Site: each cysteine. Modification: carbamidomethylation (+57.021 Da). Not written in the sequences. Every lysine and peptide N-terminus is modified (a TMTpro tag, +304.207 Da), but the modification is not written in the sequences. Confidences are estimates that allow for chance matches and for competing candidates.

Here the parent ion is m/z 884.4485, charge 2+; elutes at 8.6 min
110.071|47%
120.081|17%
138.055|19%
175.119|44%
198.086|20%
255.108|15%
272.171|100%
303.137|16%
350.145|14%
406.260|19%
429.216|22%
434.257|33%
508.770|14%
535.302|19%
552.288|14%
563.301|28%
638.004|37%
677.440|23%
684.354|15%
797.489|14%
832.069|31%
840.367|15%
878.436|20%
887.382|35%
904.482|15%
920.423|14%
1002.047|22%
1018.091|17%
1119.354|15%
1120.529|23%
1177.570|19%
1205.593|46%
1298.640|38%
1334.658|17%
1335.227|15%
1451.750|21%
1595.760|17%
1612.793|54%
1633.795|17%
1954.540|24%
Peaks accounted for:
120.081 F immonium
175.119 y1
272.171 y2
406.260 a1
429.216 int. PLMS
434.257 b1
535.302 a2
563.301 b2
904.482 b5
1205.593 y11
1334.658 y12
Interpretation: EEPLMSAFASEPR
Estimated confidence: probable, 90%
Modifications: only the fixed ones
Calculated monoisotopic mass: 1766.8834 Da
Intensity explained: 36%
Bond coverage: 5 of 12
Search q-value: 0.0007
Neutral mass: 1766.882 Da
Order not shown by the fragments: P3-M5, S6-E11

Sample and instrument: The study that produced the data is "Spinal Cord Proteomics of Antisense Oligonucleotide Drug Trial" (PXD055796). Sample species: Homo sapiens. The digest was prepared with trypsin. Instrument and fragmentation method: Orbitrap Astral, HCD.